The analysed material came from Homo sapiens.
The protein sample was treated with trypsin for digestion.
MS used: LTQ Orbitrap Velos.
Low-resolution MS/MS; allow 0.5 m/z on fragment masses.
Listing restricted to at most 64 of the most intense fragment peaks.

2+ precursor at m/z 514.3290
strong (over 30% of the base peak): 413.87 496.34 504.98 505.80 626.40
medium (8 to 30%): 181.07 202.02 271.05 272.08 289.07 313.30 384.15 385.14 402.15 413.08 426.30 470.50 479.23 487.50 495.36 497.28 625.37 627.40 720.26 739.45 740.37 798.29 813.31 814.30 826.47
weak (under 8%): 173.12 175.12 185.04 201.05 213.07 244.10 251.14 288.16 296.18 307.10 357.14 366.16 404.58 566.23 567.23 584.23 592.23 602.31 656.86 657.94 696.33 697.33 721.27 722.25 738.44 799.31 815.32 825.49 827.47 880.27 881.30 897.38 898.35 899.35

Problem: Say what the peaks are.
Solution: y1 181.07 | y2 313.30 | y3 426.30 | y5 626.40 | y6 739.45 | y7 826.47 | y7++ 413.87 | b2 202.02 | b3 289.07 | b4 402.15 | b6 602.31 | y2-NH3 296.18 | y4-H2O 495.36 | b2-NH3 185.04 | b3-H2O 271.05 | b4-H2O 384.15 | b6-H2O 584.23 | p-H2O++ 504.98 | y5 isotope 627.40 | y6 isotope 740.37 | y7 isotope 827.47

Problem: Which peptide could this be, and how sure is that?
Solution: SNSLISIK(+4.03)R(+6.02)
How sure: high